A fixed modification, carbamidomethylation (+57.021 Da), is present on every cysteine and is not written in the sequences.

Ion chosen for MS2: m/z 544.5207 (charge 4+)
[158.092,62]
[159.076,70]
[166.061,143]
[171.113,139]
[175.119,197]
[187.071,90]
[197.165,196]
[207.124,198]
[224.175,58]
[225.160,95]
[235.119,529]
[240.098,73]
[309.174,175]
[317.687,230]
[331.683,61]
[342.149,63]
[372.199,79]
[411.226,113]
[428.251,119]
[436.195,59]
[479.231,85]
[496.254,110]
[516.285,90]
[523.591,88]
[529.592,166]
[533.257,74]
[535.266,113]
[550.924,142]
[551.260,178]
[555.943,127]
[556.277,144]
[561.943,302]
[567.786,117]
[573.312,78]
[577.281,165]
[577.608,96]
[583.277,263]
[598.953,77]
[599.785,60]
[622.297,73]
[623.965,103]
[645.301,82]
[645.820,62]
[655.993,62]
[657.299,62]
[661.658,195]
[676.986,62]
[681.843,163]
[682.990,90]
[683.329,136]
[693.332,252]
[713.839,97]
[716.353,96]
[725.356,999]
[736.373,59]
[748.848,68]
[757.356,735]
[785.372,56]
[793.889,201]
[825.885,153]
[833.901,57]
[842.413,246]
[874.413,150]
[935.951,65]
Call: KLGEPHSIDRLGDASYNM[+15.9949]R
Probability: 0.99
Runners-up: none close
Modifications: oxidation on M18
Monoisotopic mass: 2174.0539 Da
Mass error: -0.1 ppm
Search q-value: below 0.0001
Protein: Soluble lytic murein transglycosylase SdpA (sdpA, A0A0H3C7P1)
Protein positions: 569-587
Precursor neutral mass: 2174.054 Da
Residues the ladder does not order: G3-E4, R10-Y16, N17-M18
Fragment ions: 175.119: y1 +R; 436.195: y3 +NM[+15.9949]; 599.785: y10++; 657.299: y11++ +D; 713.839: y12++ +I; 757.356: y13++ +S; 825.885: y14++ +H; 550.924: y14+++; 874.413: y15++ +P; 583.277: y15+++; 645.301: y17+++ +GE; 682.990: y18+++ +L; 428.251: b4; 331.683: b6++ +PH; 158.092: y1-NH3; 372.199: y3-CH4SO; 622.297: y5-CH4SO; 693.332: y6-CH4SO; 567.786: y10-CH4SO++; 681.843: y12-CH4SO++; 725.356: y13-CH4SO++; 748.848: y13-NH3++; 793.889: y14-CH4SO++; 842.413: y15-CH4SO++; 224.175: b2-H2O; 225.160: b2-NH3; 411.226: b4-NH3; 551.260: y14+++ M+1; 683.329: y18+++ M+1

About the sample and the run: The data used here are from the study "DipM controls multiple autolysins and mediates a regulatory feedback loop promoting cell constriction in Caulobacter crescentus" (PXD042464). Derived from Caulobacter vibrioides. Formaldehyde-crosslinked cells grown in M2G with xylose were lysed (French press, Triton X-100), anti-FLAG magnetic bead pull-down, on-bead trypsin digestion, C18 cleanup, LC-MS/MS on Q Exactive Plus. Sample details: strain: NA1000 derivative; material: cells; extract: anti-FLAG co-immunoprecipitation after formaldehyde crosslinking. For digestion, trypsin was used. Fragmentation was carried out by HCD, with Q Exactive Plus as the instrument.